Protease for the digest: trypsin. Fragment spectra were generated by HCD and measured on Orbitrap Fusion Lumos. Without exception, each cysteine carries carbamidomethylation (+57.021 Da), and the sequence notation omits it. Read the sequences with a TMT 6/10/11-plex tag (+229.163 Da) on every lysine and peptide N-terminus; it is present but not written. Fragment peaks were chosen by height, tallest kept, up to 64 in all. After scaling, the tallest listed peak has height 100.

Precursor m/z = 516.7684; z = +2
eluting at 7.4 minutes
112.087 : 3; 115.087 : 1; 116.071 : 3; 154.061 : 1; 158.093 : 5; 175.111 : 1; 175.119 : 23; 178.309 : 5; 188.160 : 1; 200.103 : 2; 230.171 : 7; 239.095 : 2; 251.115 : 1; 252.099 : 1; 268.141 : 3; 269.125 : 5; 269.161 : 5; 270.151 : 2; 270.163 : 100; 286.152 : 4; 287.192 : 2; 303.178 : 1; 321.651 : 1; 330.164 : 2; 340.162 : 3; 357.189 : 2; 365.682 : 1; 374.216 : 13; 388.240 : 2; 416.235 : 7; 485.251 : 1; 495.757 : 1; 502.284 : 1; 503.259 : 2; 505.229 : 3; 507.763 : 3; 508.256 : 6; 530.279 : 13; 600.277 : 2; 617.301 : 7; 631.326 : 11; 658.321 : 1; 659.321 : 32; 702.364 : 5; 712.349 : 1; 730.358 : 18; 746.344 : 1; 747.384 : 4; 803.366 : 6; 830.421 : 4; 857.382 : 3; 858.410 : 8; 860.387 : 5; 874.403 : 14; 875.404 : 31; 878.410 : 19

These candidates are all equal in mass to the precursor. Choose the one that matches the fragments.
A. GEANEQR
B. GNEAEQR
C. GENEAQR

GENEAQR, choice C.

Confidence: 0.99
Assigned peaks: 112.087 [Imm-R-NH3]; 158.093 [y(1)-NH3]; 175.119 [y(1)]; 230.171 [cleaved tag]; 286.152 [y(2)-NH3]; 287.192 [b(1)]; 303.178 [y(2)]; 357.189 [y(3)-NH3]; 374.216 [y(3)]; 388.240 [a(2)]; 416.235 [b(2)]; 485.251 [y(4)-H2O]; 502.284 [a(3)]; 503.259 [y(4)]; 507.763 [precursor-H2O++]; 508.256 [precursor-NH3++]; 530.279 [b(3)]; 600.277 [y(5)-NH3]; 617.301 [y(5)]; 631.326 [a(4)]; 659.321 [b(4)]; 702.364 [a(5)]; 712.349 [b(5)-H2O]; 730.358 [b(5)]; 746.344 [y(6)]; 830.421 [a(6)]; 858.410 [b(6)]